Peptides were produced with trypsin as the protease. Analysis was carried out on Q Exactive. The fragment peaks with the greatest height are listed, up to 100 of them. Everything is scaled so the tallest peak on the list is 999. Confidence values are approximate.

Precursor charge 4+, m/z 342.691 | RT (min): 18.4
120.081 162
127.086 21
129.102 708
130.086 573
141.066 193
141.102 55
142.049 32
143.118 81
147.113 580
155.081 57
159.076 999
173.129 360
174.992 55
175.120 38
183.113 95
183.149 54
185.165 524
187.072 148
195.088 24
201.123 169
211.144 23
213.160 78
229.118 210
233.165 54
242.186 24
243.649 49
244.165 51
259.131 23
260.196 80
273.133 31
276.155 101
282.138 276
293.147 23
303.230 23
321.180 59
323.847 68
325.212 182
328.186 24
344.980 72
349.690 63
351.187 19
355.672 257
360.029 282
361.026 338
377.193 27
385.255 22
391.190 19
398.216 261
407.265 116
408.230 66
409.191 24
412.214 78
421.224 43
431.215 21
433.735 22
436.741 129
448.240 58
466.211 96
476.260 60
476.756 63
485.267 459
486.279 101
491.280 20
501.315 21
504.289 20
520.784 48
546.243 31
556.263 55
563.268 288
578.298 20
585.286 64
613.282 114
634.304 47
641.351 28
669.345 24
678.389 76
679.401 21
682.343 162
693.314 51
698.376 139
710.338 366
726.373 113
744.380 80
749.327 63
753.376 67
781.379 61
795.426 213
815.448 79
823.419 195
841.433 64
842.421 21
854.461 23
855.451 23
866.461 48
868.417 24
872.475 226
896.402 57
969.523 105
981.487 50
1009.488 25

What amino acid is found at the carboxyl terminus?
Lysine [K].

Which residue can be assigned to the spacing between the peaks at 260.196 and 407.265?
The match is phenylalanine (F): gap 147.069, residue mass 147.068.

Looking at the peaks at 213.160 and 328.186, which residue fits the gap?
The gap equals 115.026 and corresponds to aspartate (D), which has a residue mass of 115.027.

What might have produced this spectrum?
VIDAPGHRDFIK (confidence 99%)

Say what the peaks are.
120.08: immonium F
129.10: y1-H2O
130.09: y1-NH3
147.11: y1
185.17: a2
213.16: b2
242.19: y2-H2O
260.20: y2
323.85: y8 3+
328.19: b3
351.19: internal GHR
407.27: y3
408.23: y6 2+
409.19: internal HRD
436.74: y7 2+
448.24: internal PGHR
476.26: y8-H2O 2+
476.76: y8-NH3 2+
485.27: y8 2+
520.78: y9 2+
556.26: internal HRDF
563.27: internal PGHRD
578.30: y10 2+
678.39: y5
710.34: internal PGHRDF
815.45: y6
854.46: y7-H2O
855.45: y7-NH3
872.48: y7
969.52: y8